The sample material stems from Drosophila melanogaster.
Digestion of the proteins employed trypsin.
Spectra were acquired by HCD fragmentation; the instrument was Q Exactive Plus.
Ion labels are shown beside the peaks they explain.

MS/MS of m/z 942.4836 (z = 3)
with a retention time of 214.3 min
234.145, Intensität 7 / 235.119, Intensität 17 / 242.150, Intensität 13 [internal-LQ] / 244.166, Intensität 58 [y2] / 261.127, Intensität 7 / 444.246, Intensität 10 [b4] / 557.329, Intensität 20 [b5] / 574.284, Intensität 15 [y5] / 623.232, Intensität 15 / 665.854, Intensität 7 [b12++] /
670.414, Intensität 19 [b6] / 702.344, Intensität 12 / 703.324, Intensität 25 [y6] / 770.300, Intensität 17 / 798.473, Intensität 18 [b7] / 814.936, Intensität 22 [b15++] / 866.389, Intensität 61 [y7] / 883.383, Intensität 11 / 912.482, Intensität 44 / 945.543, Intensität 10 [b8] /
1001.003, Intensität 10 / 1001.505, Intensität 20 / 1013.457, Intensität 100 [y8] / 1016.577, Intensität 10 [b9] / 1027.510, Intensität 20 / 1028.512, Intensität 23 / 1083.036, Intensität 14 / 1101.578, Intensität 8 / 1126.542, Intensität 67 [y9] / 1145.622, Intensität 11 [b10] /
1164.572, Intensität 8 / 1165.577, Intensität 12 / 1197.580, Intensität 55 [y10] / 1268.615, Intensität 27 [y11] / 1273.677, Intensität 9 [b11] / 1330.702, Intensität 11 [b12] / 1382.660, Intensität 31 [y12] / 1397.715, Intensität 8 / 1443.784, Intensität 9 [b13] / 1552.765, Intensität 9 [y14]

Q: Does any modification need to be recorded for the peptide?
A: None.

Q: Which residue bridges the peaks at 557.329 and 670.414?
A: Between the peaks lies a gap of 113.085, matching leucine or isoleucine (L/I), for which the residue mass is 113.084.

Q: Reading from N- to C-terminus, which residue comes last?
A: Residue: lysine (K).

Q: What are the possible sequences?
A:
* TKDVILQFAEQGLNAALFYENTDPK	99%

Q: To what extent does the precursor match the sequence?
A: Since the calculated m/z is 942.4834, the error works out to +0.2 ppm.

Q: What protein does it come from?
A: Eukaryotic translation initiation factor 5B (eIF5B, Q9NJH7), residues 715 to 739 (shared; other genes: 2).